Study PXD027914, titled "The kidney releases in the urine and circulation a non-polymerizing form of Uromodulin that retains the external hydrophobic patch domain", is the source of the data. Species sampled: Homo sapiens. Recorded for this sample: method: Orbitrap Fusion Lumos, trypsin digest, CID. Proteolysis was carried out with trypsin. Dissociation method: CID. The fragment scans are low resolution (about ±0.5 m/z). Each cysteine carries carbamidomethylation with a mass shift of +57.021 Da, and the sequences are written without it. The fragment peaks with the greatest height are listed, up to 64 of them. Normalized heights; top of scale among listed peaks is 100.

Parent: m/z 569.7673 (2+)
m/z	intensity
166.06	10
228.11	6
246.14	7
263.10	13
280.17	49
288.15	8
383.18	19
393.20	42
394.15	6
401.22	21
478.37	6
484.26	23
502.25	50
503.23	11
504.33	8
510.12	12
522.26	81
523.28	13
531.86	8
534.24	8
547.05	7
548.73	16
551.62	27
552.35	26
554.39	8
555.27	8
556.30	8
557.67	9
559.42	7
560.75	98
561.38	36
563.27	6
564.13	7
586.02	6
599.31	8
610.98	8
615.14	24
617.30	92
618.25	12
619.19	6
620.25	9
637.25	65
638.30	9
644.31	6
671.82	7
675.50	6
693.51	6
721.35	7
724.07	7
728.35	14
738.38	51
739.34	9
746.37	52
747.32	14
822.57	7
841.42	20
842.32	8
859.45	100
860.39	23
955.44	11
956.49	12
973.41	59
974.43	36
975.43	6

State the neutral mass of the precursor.
Computed: 1137.520 Da. Method: (m/z − 1.00728) × 2.

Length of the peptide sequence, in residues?
10 residues long.

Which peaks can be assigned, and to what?
166.06 -> y1 | 280.17 -> y2 | 393.20 -> y3 | 522.26 -> y4 | 637.25 -> y5 | 738.38 -> y6 | 288.15 -> b3 | 401.22 -> b4 | 502.25 -> b5 | 617.30 -> b6 | 746.37 -> b7 | 859.45 -> b8 | 973.41 -> b9 | 263.10 -> y2-17 | 620.25 -> y5-17 | 721.35 -> y6-17 | 383.18 -> b4-18 | 484.26 -> b5-18 | 599.31 -> b6-18 | 728.35 -> b7-18 | 841.42 -> b8-18 | 955.44 -> b9-18 | 956.49 -> b9-17 | 560.75 -> prec-18^2 | 394.15 -> y3 13C | 503.23 -> b5 13C | 523.28 -> y4 13C | 618.25 -> b6 13C | 638.30 -> y5 13C | 739.34 -> y6 13C | 747.32 -> b7 13C | 842.32 -> b8-18 13C | 860.39 -> b8 13C | 974.43 -> b9 13C

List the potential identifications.
1. ADTLTDEINF (high)

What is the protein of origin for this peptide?
Keratin, type II cytoskeletal 6A (KRT6A, P02538), residues 288 to 297; number of other genes with the same peptide: 2.

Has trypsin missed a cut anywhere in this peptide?
None were missed.

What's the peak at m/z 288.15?
The ion b3 gives the peak at m/z 288.15; it corresponds to the first 3 residues (ADT), charge 1+.

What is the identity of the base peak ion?
m/z 859.45 corresponds to b8, i.e. the first 8 residues (ADTLTDEI), charge 1+.